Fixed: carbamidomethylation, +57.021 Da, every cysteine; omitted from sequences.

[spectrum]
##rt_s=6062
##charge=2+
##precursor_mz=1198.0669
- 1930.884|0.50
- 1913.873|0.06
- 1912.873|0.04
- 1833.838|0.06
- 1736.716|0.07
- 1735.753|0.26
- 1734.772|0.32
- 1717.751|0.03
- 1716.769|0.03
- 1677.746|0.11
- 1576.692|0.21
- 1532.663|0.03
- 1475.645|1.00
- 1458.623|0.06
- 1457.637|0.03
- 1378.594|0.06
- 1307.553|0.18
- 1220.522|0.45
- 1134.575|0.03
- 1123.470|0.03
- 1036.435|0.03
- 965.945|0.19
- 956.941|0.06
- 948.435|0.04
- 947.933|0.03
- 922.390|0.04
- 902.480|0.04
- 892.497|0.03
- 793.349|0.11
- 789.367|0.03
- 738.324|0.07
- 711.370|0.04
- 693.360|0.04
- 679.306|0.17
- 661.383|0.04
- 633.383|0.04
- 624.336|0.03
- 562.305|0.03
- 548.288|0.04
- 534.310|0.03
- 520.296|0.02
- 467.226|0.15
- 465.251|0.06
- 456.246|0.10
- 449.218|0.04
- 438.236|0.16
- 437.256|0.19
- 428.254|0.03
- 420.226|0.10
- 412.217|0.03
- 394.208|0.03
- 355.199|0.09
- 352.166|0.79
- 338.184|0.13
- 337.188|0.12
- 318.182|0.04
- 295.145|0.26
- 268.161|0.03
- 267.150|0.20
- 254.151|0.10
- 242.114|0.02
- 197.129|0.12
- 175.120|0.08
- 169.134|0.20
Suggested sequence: FFGLPVGTTPASPSNENPDEYR - 0.99
Mods: none
Chemical formula: C107H155N27O36
Calculated monoisotopic mass: 2394.1128 Da
Mass error: +2.7 ppm
Cleavages seen: 19 of 21
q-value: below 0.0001
Source protein: Transferrin (692564, O97158)
Position in protein: 247-268
Species: Bombyx mori
Stretches of unproven order: P18-D19
Peak identities: y1+ (175.120), y2+ (338.184), y3+ (467.226), y5+ (679.306), y6+ (793.349), y7+ (922.390), y8+ (1036.435), y9+ (1123.470), y10+ (1220.522), y11+ (1307.553), y12+ (1378.594), y13+ (1475.645), y13++ (738.324), y14+ (1576.692), y15+ (1677.746), y16+ (1734.772), y17+ (1833.838), y18+ (1930.884), y18++ (965.945), b2+ (295.145), b3+ (352.166), b4+ (465.251), b5+ (562.305), y3-H2O+ (449.218), y13-H2O+ (1457.637), y13-NH3+ (1458.623), y18-H2O+ (1912.873), y18-NH3+ (1913.873), y18-H2O++ (956.941), b9-H2O+ (902.480), a2+ (267.150), a4+ (437.256), a5+ (534.310), internal-PV-CO (169.134), internal-PV (197.129), internal-PVG (254.151), internal-FGL (318.182), internal-PVGT (355.199), internal-PVGTT (456.246)

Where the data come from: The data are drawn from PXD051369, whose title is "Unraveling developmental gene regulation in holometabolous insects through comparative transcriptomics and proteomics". Organism(s): Bombyx mori. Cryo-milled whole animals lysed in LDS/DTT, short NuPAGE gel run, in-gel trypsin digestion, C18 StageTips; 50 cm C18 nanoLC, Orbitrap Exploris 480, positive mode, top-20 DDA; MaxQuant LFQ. Sample details: material: whole animal; time: pupa, day 3 post-pupation; stage: pupa. Cleaved with trypsin. Peptides were fragmented with HCD and the spectra were recorded on Orbitrap Exploris 480.